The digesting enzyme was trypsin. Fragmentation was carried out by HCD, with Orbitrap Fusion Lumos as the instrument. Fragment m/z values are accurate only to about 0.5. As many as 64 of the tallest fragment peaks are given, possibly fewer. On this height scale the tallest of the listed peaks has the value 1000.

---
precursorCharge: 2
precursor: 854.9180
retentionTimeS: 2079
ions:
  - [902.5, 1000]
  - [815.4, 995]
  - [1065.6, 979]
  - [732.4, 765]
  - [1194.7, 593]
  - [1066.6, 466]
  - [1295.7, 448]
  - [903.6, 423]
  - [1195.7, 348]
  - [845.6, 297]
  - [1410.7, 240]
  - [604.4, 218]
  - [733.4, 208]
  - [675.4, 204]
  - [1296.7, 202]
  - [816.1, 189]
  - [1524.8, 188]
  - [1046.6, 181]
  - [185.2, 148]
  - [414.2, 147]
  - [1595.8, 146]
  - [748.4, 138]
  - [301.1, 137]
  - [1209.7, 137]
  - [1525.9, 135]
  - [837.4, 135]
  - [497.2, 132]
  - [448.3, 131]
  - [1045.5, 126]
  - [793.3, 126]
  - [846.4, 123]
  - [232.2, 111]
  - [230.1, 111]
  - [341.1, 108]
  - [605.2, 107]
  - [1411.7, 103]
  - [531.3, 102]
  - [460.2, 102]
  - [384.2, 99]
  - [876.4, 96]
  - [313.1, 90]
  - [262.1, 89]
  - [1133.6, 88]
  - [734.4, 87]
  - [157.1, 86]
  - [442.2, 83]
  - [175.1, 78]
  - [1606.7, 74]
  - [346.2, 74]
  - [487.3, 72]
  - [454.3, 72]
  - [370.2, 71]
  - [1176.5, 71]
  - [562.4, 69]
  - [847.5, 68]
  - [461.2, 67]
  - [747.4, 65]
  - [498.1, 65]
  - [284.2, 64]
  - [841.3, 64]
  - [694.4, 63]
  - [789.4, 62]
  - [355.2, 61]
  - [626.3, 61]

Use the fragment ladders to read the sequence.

The neutral mass is 1707.821 Da for the 2+ precursor at m/z 854.9180.

The y-ion series, read from the C-terminus, with a start of 19.018 (water plus a proton):
y1 175.1: +156.1 = R
y2 262.1: +87.0 = S
y3 448.3: +186.2 = W
y(n) 604.4: +156.1 = a mass that would fit R, or G + V
y(n) 675.4: +71.0 = A
y(n) 732.4: +57.0 = G
y(n) 845.6: +113.2 = L/I
y(n) 902.5: +56.9 = G
y(n) 1065.6: +163.1 = Y
y(n) 1194.7: +129.1 = E
y(n) 1295.7: +101.0 = T
y(n) 1410.7: +115.0 = D
y(n) 1524.8: +114.1 = N
y(n) 1595.8: +71.0 = A
Gap between the last y ion and the whole peptide (MH+): 113.0 = L/I

With a proton (1.007) as the starting point, the b ladder from the N-terminus reads:
b2 185.2: +184.2 = a mass that would fit A + L/I, or P + S
b4 414.2: +229.0 = a mass that would fit D + N, or K/Q + T

Partial sequence: LANDTEYGLGA{156.1}WSR. Each L may be isoleucine.

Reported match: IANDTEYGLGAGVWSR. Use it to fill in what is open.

- GV: calculated 156.090, observed 156.1
The peptide's calculated mass is 1707.822 Da.

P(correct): 0.99
Explained peaks: 902.5 (y9), 1065.6 (y10), 732.4 (y7), 1194.7 (y11), 1066.6 (y10 M+1), 1295.7 (y12), 903.6 (y9 M+1), 1195.7 (y11 M+1), 845.6 (y8), 1410.7 (y13), 604.4 (y5), 733.4 (y7 M+1), 675.4 (y6), 1296.7 (y12 M+1), 1524.8 (y14), 185.2 (b2), 414.2 (b4), 1595.8 (y15), 1525.9 (y14 M+1), 497.2 (b5-H2O), 448.3 (y3), 605.2 (y5 M+1), 1411.7 (y13 M+1), 262.1 (y2), 157.1 (a2 or y1-H2O), 175.1 (y1), 487.3 (a5), 1176.5 (y11-H2O), 789.4 (b7-H2O), 626.3 (b6-H2O)